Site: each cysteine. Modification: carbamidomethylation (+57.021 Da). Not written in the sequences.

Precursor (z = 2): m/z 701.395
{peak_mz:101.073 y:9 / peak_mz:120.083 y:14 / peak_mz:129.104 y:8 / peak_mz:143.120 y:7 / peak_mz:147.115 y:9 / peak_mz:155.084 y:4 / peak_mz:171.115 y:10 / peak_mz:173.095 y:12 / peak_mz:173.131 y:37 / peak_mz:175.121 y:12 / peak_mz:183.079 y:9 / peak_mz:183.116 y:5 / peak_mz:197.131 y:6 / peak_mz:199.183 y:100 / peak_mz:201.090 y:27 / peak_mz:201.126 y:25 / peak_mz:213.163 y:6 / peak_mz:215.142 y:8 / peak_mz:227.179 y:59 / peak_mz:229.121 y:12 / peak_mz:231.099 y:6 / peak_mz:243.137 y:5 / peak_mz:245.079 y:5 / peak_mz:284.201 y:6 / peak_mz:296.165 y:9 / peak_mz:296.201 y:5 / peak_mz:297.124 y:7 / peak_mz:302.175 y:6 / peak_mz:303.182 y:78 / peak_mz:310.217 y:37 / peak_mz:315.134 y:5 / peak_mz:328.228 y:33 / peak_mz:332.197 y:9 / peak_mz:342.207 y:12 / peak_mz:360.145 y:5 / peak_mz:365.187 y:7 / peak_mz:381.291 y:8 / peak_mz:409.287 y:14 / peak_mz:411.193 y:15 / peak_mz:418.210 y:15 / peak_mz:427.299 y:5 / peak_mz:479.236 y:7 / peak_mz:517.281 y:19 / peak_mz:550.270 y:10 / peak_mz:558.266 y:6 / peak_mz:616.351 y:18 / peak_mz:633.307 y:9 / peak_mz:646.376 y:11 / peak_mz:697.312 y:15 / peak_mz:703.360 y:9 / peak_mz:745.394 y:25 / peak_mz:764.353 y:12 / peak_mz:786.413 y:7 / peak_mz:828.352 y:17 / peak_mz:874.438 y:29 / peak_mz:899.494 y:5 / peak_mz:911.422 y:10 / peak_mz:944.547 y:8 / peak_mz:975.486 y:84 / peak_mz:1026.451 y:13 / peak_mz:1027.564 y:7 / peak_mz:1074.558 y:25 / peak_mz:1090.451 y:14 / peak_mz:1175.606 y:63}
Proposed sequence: LITVTEEVVDQR, 99%
PTMs: none; Calculated mass: 1400.7511 Da; Intensity explained: 67%; Backbone bonds with an ion: 10 of 11; Precursor neutral mass: 1400.775 Da
Annotation: 101.073 imm Q, 173.131 int(TV-CO), 175.121 y(1), 183.116 int(TV-H2O), 197.131 int(IT-H2O), 199.183 a(2), 201.126 int(TV), 215.142 int(IT), 227.179 b(2), 229.121 int(EV), 231.099 int(TE), 302.175 int(TVT), 303.182 y(2), 310.217 b(3)-H2O, 328.228 b(3), 360.145 int(TEE), 409.287 b(4)-H2O, 418.210 y(3), 427.299 b(4), 517.281 y(4), 616.351 y(5), 745.394 y(6), 874.438 y(7), 975.486 y(8), 1074.558 y(9), 1175.606 y(10)
Further peaks fit a co-eluting peptide: EALDFMM[+15.9949]AM[+15.9949]GQK (2+, m/z 702.31): 147.115 y(1), 201.090 b(2), 332.197 y(3), 479.236 y(4), 550.270 y(5), 697.312 y(6), 828.352 y(7), 1090.451 y(9)

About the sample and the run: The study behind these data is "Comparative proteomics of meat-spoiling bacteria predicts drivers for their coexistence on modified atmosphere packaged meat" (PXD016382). Proteolysis was carried out with trypsin. The instrument was Q Exactive HF-X, and the fragmentation method was HCD.